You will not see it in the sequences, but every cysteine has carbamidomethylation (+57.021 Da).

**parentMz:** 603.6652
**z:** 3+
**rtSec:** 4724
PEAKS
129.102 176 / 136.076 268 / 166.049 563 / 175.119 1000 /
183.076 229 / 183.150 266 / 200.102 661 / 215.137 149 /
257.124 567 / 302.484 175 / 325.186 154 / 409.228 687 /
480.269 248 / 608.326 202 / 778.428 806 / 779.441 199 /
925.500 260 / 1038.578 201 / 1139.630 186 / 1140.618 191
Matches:
#1 AQGAQTLTLFGLQAPHR - firm
Mods: none
Elemental formula: C80H129N25O23
Explained intensity: 72%
Cleavages seen: 10 of 16
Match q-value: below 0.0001
Neutral mass: 1807.974 Da
Order taken from the database: A1-Q2, A4-L7, G11-L12, P15-H16
Annotation: 175.119 (y1) | 409.228 (y3) | 480.269 (y4) | 608.326 (y5) | 778.428 (y7) | 925.500 (y8) | 1038.578 (y9) | 1139.630 (y10) | 200.102 (b2) | 257.124 (b3) | 183.076 (b2-NH3) | 215.137 (int(TL))

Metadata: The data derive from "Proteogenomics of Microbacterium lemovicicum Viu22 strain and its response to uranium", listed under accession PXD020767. The sample material stems from Microbacterium sp. LEw-1055. The sample: strain: Viu22. The proteins had been digested by trypsin. Acquisition instrument: Q Exactive HF.